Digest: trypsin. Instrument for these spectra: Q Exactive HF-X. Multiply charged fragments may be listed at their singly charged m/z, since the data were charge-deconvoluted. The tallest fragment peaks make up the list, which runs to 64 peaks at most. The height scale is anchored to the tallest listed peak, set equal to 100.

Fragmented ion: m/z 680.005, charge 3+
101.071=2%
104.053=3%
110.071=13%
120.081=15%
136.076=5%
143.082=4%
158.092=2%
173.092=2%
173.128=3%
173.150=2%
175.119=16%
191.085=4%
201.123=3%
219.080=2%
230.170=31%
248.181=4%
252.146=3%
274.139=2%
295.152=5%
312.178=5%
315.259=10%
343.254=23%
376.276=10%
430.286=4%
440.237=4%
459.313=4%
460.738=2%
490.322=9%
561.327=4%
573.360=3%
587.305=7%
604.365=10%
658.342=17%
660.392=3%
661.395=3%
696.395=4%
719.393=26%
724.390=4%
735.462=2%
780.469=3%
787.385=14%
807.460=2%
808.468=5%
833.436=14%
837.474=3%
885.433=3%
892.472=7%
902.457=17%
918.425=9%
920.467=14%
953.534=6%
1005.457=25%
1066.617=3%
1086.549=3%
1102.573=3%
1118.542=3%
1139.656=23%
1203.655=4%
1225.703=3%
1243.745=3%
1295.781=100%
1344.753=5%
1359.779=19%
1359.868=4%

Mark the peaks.
- y1, 175.12
- y2, 312.18
- y3, 440.24
- y4, 587.31
- y5, 658.34
- y6, 787.39
- y7, 918.43
- y8, 1005.46
- y9, 1118.54
- b1, 343.25
- b2, 490.32
- b3, 604.37
- b4, 719.39
- b5, 833.44
- b6, 920.47
- y1-NH3, 158.09
- y2-NH3, 295.15
- b6-H2O, 902.46
- b8-H2O, 1102.57
- a1, 315.26
- a6, 892.47
- internal SL-CO, 173.13
- internal SM-CO, 191.09
- internal SL, 201.12
- internal SM, 219.08
- immonium Q, 101.07
- immonium M, 104.05
- immonium H, 110.07
- immonium F, 120.08
- whole tag, 230.17

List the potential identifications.
(+229.16)-IFNDNSLSMEAFQHR
Confidence: secure, 99%

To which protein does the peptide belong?
Signal transducer and activator of transcription 6 (STAT6, P42226), residues 481 to 495.